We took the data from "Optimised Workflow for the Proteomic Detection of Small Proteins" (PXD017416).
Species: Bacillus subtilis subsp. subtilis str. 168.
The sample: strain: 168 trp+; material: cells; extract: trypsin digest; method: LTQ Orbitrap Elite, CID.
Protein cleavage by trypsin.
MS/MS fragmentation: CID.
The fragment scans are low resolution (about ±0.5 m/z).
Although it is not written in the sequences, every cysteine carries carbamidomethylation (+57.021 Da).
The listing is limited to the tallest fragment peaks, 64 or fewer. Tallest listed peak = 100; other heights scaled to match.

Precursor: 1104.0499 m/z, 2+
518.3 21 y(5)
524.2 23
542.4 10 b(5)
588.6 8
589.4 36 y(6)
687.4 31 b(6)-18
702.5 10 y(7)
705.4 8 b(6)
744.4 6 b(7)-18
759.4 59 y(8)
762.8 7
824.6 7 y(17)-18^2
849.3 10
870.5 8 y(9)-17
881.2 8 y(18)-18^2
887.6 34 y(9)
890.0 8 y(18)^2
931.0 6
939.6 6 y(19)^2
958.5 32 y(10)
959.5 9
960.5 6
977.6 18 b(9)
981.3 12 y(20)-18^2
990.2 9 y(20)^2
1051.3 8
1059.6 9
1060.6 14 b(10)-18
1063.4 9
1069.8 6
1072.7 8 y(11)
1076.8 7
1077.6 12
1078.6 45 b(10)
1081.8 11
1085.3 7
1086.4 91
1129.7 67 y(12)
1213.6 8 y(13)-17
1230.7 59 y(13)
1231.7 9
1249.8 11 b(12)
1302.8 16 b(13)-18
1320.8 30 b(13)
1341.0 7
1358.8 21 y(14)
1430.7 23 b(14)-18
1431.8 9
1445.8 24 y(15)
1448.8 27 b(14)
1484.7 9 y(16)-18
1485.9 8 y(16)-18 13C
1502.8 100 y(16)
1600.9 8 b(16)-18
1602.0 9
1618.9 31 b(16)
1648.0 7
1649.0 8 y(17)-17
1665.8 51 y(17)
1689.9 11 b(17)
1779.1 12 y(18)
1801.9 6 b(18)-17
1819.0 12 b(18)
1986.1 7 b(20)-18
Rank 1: EVTVLYGSQTGNAQGLAENAGK (prob. 0.99)
Molecular formula: C93H151N27O35
Theoretical neutral mass: 2206.0866 Da
Mass error: -0.6 ppm
Explained intensity: 78%
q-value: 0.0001
Taxon: Bacillus subtilis
Precursor neutral mass: 2206.085 Da
Order not fixed by the main ion series: E1-V2, N19-K22